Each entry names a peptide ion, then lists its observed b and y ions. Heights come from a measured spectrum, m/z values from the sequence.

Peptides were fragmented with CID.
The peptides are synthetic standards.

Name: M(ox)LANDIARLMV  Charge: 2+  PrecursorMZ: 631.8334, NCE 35
249.127 60 y2
261.127 60 b2
295.178 80 y5 2+
332.164 60 b3
362.211 40 y3
409.234 30 y7 2+
446.207 40 b4
451.232 250 b8 2+
466.255 80 y8 2+
507.774 999 b9 2+
518.312 230 y4
558.316 120 y10 2+
561.234 90 b5
573.294 859 b10 2+
589.349 130 y5
674.318 30 b6
702.433 60 y6
745.355 30 b7
817.460 50 y7
901.456 90 b8
931.503 70 y8
1002.540 100 y9
1014.540 240 b9
1115.624 20 y10
1145.581 30 b10

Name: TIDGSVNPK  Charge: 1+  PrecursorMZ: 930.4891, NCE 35
330.166 30 b3
358.208 290 y3
387.187 20 b4
457.277 90 y4
474.219 30 b5
544.309 60 y5
573.288 30 b6
601.330 999 y6
687.331 200 b7
716.357 280 y7
784.384 20 b8
829.441 20 y8

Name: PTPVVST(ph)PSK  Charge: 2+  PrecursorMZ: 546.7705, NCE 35
199.108 220 b2
234.145 10 y2
296.160 20 b3
331.198 90 y3
349.660 20 y6 2+
395.229 40 b4
399.194 40 y7 2+
447.720 959 y8 2+
494.297 100 b5
498.244 999 y9 2+
512.212 70 y4
581.329 30 b6
599.244 70 y5
698.312 130 y6
762.343 10 b7
797.380 40 y7
894.433 909 y8
946.428 20 b9
995.481 10 y9

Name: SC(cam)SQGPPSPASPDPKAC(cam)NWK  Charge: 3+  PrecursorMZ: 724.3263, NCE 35
248.070 60 b2
335.102 20 b3
452.229 420 y7 2+
463.161 50 b4
520.182 110 b5
558.269 50 y9 2+
601.785 70 y10 2+
607.266 20 y4
617.235 10 b6
678.303 40 y5
685.830 180 y12 2+
714.288 50 b7
777.872 90 y14 2+
782.857 10 b16 2+
801.320 40 b8
806.398 40 y6
826.398 999 y15 2+
854.909 889 y16 2+
903.451 90 y7
918.939 110 y17 2+
919.893 30 b18 2+
962.455 549 y18 2+
969.409 20 b10
1056.442 30 b11
1268.521 120 b13

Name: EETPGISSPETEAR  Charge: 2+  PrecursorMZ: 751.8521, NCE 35
246.156 10 y2
360.140 30 b3
476.246 10 y4
572.286 999 y11 2+
605.289 20 y5
622.810 270 y12 2+
627.298 90 b6
702.342 160 y6
714.330 40 b7
789.374 160 y7
801.362 30 b8
876.406 470 y8
989.490 30 y9
1046.511 20 y10
1143.564 220 y11
1244.612 20 y12

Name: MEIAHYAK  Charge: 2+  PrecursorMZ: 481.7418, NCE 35
147.113 40 y1
218.150 20 y2
261.090 509 b2
295.158 10 y5 2+
351.700 90 y6 2+
373.171 40 b6 2+
374.174 120 b3
381.213 150 y3
408.689 190 b7 2+
416.222 140 y7 2+
445.212 130 b4
518.272 230 y4
582.270 160 b5
589.309 519 y5
702.393 999 y6
745.334 50 b6
816.371 160 b7
831.436 200 y7

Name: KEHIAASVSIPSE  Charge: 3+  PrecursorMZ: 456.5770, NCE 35
148.060 47 y1
235.092 47 y2
254.648 12 b4 2+
290.166 71 b5 2+
325.685 24 b6 2+
332.145 658 y3
369.201 35 b7 2+
395.204 24 b3
418.735 71 b8 2+
445.229 306 y4
462.251 82 b9 2+
508.288 35 b4
518.793 999 b10 2+
555.793 12 y11 2+
567.319 82 b11 2+
579.325 24 b5
610.835 247 b12 2+
620.314 24 y12 2+
650.362 24 b6
923.495 24 b9